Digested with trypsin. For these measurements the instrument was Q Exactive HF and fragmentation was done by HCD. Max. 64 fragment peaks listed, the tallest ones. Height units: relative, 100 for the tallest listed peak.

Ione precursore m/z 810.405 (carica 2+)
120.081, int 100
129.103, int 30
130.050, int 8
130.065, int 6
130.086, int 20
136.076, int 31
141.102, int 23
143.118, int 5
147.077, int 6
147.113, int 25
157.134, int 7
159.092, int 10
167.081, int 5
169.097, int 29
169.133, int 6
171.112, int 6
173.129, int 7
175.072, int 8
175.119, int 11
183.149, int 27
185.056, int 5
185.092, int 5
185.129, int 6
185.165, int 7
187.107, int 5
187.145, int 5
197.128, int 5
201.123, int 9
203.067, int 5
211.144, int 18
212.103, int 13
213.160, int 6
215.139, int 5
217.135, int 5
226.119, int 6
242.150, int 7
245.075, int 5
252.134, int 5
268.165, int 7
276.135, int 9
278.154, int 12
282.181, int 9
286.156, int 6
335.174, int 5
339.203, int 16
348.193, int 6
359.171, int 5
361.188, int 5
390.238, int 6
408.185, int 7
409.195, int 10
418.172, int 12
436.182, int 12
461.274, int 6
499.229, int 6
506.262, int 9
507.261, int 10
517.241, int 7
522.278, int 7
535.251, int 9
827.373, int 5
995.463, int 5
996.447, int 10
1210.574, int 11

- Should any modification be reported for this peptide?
  No reportable modification.

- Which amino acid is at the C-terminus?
  K = lysine.

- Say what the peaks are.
  y1-H2O+ 129.103
y1-NH3+ 130.086
a2+ 141.102
y1+ 147.113
b2+ 169.097
y2+ 278.154
b3+ 282.181
internal PLQ 339.203
y3+ 409.195
y4+ 522.278
y8+ 996.447
y10+ 1210.574

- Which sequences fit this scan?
  APLQTLTDEEIMMK
Posterior probability: 99%
Not ruled out: -